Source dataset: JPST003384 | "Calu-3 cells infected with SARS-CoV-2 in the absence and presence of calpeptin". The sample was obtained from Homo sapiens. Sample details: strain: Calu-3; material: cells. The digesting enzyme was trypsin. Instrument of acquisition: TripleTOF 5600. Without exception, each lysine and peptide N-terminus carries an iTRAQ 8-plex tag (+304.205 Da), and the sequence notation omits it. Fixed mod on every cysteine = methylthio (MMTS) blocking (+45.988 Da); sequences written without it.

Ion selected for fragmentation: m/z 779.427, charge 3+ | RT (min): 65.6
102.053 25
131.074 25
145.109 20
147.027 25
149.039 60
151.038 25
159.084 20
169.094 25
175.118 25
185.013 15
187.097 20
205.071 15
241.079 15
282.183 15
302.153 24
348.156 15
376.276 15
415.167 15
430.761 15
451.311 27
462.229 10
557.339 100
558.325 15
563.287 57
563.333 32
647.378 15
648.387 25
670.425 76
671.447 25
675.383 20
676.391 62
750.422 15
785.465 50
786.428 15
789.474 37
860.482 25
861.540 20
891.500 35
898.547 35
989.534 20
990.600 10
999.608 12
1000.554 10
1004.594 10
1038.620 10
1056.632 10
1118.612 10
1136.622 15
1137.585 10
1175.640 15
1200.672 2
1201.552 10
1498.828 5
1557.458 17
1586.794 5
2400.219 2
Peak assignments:
* 175.12 = y1 +R
* 557.34 = y5
* 670.43 = y6 +L
* 785.47 = y7 +D
* 898.55 = y8 +L
* 999.61 = y9 +T
* 1056.63 = y10 +G
* 1200.67 = y12 +GS
* 563.29 = b2 +EE
* 676.39 = b3 +L
* 789.47 = b4 +L
* 989.53 = b6 +AE
* 1136.62 = b7 +F
* 1038.62 = y10-H2O
* 1118.61 = b7-H2O
* 1175.64 = b8-H2O
* 648.39 = a3
* 282.18 = internal LPA
* 348.16 = internal AEF
Best candidate: EELLAEFGSGTLDLPALTR - 99%
Chemical formula: C97[13C]7H170N25[15N]O34; Calculated mass: 2335.2578 Da; Intensity explained: 46%; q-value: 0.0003; From protein: Epiplakin (EPPK1, P58107); Species: Homo sapiens